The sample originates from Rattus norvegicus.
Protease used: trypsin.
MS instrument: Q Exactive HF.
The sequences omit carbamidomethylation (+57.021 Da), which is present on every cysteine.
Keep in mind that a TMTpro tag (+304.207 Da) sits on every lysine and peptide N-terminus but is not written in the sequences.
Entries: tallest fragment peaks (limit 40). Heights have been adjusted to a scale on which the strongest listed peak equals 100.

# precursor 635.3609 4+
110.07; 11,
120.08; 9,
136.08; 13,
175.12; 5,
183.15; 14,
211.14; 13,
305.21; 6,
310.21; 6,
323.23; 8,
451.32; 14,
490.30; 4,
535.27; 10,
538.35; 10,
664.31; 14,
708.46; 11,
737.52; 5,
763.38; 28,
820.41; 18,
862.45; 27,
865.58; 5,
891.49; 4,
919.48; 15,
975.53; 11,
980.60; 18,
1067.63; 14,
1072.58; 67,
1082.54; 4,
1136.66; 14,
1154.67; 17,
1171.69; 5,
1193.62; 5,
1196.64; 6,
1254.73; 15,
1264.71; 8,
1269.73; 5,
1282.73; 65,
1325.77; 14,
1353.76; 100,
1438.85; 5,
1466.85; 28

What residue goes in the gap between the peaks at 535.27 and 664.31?
A gap of 129.04 fits glutamate (E), residue mass 129.04.

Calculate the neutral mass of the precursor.
From (m/z − 1.00728) × 4 we get 2537.414 Da.

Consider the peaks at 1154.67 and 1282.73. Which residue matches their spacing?
For a gap of 128.06, the match is glutamine (Q), with residue mass 128.06.

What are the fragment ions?
175.12 y1 | 183.15 int(IP-CO) | 211.14 int(IP) | 305.21 whole tag | 310.21 int(PLV) | 535.27 y4 | 664.31 y5 | 737.52 b1 | 763.38 y6 | 862.45 y7 | 865.58 b2 | 975.53 y8 | 980.60 b3 | 1067.63 b4 | 1072.58 y9 | 1136.66 b5-H2O | 1154.67 b5 | 1254.73 a6 | 1264.71 b6-H2O | 1282.73 b6 | 1325.77 a7 | 1353.76 b7 | 1438.85 a8 | 1466.85 b8

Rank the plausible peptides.
KQDSSQAIPLVVESCIR
Certainty: almost certain, 99%
Runners-up: none

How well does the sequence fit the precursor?
That is an error of +0.5 ppm, since the calculated m/z is 635.3606.